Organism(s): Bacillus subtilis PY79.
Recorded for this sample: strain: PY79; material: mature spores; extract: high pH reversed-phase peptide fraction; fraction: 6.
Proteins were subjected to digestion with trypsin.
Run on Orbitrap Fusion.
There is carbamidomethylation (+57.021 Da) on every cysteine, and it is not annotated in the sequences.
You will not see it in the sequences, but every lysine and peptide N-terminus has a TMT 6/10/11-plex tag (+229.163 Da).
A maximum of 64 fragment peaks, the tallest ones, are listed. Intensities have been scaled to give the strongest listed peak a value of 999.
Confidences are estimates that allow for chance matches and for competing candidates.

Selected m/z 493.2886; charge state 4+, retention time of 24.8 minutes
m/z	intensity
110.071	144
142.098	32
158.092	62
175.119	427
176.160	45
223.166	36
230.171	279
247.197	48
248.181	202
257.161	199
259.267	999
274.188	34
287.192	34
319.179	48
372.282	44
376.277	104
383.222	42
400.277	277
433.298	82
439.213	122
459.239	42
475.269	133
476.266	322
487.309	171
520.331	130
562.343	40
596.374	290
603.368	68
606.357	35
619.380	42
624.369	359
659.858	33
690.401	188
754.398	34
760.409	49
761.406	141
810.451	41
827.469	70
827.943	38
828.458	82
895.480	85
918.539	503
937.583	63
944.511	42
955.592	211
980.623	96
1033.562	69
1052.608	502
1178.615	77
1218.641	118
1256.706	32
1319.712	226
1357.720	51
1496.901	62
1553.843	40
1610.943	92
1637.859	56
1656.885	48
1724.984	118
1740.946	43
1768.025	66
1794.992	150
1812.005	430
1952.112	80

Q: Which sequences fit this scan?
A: GLPVRGQN[Deamidated]SKNNAR (0.98)

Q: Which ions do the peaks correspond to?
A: 175.119: y1; 918.539: y6; 1033.562: y7; 1218.641: y9; 287.192: b1; 400.277: b2; 937.583: b7; 1052.608: b8; 1496.901: b10; 1610.943: b11; 1724.984: b12; 158.092: y1-NH3; 1357.720: y10-NH3; 1553.843: y12-NH3; 372.282: a2; 230.171: whole tag